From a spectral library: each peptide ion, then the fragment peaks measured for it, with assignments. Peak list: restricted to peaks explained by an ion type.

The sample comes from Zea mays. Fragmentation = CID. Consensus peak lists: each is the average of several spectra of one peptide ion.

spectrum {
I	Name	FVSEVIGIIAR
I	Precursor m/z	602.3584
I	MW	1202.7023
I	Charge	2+
#m/z RA label
219.14 156 a2
247.14 94 b2
463.21 130 b4
472.32 75 y4
529.34 370 y5
562.28 66 b5
642.42 532 y6
741.49 313 y7
870.52 88 y8
871.53 80 y8+i
939.55 70 y9-18
957.56 999 y9
}
Posterior probability: 0.99

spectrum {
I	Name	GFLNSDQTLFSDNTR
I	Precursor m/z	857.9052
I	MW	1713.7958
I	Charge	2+
#m/z RA label
390.20 110 y3
519.25 169 b5
592.26 754 y5
634.28 145 b6
699.30 160 y12^2
739.32 999 y6
745.30 130 b7-17
755.85 138 y13^2
762.33 152 b7
848.89 253 prec-18^2
849.39 371 prec-17^2
852.41 355 y7
863.38 120 b8
953.46 556 y8
958.45 148 b9-18
976.46 173 b9
1081.51 219 y9
1196.54 166 y10
1197.53 184 y10+i
1283.58 109 y11
1397.61 101 y12
}
Posterior probability: 0.99